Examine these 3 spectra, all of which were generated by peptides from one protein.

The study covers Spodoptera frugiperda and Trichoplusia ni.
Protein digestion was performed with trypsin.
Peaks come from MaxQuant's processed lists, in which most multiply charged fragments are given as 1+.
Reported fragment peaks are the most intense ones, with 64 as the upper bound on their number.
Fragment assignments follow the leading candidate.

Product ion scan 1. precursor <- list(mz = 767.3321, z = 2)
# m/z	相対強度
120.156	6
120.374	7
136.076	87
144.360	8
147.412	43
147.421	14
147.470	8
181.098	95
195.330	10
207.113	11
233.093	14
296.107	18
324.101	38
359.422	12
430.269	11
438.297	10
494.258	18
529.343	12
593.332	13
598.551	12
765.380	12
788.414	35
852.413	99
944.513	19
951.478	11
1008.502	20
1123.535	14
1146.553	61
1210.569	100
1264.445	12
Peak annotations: y5 at 593.332, y7 at 765.380, y8 at 852.413, y9 at 951.478, y10 at 1008.502, y11 at 1123.535, y12 at 1210.569, b2 at 324.101, y4-CH4SO at 430.269, y8-CH4SO at 788.414, a2 at 296.107, immonium Y at 136.076
Peptide: YC[Carbamidomethyl]SDGVSGDVM[Oxidation]LSK - 99%

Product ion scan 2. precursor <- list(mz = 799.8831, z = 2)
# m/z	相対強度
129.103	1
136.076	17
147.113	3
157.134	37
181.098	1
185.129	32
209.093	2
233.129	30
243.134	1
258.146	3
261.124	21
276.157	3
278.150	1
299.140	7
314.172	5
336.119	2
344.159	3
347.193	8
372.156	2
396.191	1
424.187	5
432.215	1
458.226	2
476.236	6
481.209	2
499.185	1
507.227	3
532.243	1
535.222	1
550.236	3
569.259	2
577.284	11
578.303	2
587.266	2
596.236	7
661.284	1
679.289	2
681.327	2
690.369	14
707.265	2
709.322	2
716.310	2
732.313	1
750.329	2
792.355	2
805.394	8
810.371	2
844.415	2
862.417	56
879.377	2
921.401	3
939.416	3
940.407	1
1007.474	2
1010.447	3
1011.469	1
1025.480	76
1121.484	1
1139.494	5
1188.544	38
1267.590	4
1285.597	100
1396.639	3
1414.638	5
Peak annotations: y1 at 147.113, y2 at 276.157, y3 at 347.193, y4 at 476.236, y5 at 577.284, y6 at 690.369, y7 at 805.394, y8 at 862.417, y9 at 1025.480, y10 at 1188.544, y11 at 1285.597, y12 at 1414.638, b2 at 185.129, b3 at 314.172, y1-H2O at 129.103, y2-H2O at 258.146, y4-H2O at 458.226, y9-H2O at 1007.474, y11-H2O at 1267.590, y12-H2O at 1396.639, a2 at 157.134, PY-CO internal at 233.129, LE internal at 243.134, PY internal at 261.124, YGD internal at 336.119, PYY internal at 424.187, PYYG internal at 481.209, YYGD internal at 499.185, PYYGD internal at 596.236, PYYGDL internal at 709.322, immonium Y at 136.076
Peptide: ALEPYYGDLTEAEK - 99%

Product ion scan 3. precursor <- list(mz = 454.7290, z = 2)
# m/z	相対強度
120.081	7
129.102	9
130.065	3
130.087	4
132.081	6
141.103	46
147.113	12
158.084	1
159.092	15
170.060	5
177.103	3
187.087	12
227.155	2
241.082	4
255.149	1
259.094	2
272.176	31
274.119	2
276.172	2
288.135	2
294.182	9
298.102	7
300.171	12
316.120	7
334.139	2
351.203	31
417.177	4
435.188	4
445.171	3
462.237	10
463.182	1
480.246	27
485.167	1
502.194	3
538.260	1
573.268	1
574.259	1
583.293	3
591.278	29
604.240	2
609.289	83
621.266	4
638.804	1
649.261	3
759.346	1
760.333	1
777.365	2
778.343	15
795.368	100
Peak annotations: y1 at 147.113, y2 at 294.182, y3 at 351.203, y4 at 480.246, y5 at 609.289, y6 at 795.368, b2 at 300.171, y1-H2O at 129.102, y1-NH3 at 130.087, y2-H2O at 276.172, y4-H2O at 462.237, y5-H2O at 591.278, y6-H2O at 777.365, y6-NH3 at 778.343, a2 at 272.176, EE-H2O internal at 241.082, EE internal at 259.094, EGF internal at 334.139, WEE internal at 445.171, EEGF internal at 463.182, WEEG internal at 502.194, immonium F at 120.081, immonium W at 159.092
Peptide: LWEEGFK - 99%

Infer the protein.
5'-3' exoribonuclease (LOC113504793, A0A7E5WQL7, Trichoplusia ni).

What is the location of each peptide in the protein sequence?
LWEEGFK (499-505), ALEPYYGDLTEAEK (649-662), YCSDGVSGDVMLSK (707-720).

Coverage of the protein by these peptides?
Residue count: 35 covered of 987 total (4%).